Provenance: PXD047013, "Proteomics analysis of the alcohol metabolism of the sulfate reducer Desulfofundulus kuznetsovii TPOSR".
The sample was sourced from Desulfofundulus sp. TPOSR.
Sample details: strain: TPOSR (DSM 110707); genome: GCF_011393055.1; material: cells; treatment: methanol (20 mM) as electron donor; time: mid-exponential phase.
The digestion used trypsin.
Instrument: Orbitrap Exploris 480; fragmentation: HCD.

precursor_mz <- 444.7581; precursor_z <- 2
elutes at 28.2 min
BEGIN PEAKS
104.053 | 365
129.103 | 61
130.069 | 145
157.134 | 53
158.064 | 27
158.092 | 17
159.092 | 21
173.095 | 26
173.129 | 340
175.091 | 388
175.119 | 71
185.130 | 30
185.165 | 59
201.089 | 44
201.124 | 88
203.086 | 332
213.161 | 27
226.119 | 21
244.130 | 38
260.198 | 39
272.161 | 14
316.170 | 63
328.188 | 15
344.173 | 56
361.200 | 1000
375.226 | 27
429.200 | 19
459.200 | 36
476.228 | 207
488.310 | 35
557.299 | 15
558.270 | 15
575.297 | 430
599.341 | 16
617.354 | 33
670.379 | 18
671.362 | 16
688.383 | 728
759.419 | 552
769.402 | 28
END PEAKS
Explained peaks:
173.129 → a2
201.124 → b2
260.198 → y2
488.310 → y4
617.354 → y5
375.226 → y3
429.200 → internal-AELD
670.379 → y6-H2O
671.362 → y6-NH3
599.341 → y5-H2O
272.161 → b3
Putative peptide: SLAELDKL
Posterior probability: 0.90
PTMs: none
Explained intensity: 12%
Bonds covered: 5 of 7
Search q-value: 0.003
Protein match: NAD(P)-dependent iron-only hydrogenase iron-sulfur protein (SAMN02745219_01252, A0A1M6EMS8)
Residues: 3-10
Termini: one end was not made by the enzyme
Order not shown by the fragments: S1-L2, K7-L8